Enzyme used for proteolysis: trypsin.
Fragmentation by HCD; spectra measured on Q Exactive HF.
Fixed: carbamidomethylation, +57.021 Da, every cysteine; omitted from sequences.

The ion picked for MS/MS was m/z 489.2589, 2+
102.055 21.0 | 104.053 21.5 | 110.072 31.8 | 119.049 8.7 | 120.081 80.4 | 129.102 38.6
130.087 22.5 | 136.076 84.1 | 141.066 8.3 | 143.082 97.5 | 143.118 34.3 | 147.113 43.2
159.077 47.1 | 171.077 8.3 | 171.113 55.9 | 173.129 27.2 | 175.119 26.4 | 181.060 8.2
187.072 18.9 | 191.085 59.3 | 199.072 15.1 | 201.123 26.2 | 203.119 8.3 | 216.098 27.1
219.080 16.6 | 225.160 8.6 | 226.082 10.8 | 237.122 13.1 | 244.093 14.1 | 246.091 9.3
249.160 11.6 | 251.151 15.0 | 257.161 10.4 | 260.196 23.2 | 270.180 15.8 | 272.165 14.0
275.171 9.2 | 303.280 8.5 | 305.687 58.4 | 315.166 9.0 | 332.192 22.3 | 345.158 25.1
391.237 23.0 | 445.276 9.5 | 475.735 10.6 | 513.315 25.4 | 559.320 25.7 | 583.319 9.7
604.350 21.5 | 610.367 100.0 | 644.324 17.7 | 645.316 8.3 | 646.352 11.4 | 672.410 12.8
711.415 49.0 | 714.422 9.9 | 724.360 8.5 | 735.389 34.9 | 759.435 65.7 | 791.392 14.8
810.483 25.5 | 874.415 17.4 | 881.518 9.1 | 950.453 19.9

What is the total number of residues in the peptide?
It has 10 residues.

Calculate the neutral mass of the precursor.
The value is 976.503 Da, the product of (m/z − 1.00728) and 2.

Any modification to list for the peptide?
The answer is no.

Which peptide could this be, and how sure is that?
1) SMSLNIGGAK - 0.99

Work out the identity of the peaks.
| m/z | ion |
|---|---|
| 104.05 | immonium M |
| 129.10 | y1-H2O |
| 130.09 | y1-NH3 |
| 147.11 | y1 |
| 191.09 | a2 |
| 201.12 | y2-NH3 |
| 219.08 | b2 |
| 257.16 | y3-H2O |
| 275.17 | y3 |
| 315.17 | y4-NH3 |
| 332.19 | y4 |
| 445.28 | y5 |
| 559.32 | y6 |
| 672.41 | y7 |
| 759.44 | y8 |

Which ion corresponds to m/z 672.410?
m/z 672.410: y7, the last 7 residues (LNIGGAK), charge 1+.

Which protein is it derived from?
Putative inactive phosphatidylinositol 4-kinase alpha-like protein P1 (PI4KAP1, Q8N8J0), residues 70 to 79; it is shared, with other genes numbering 1.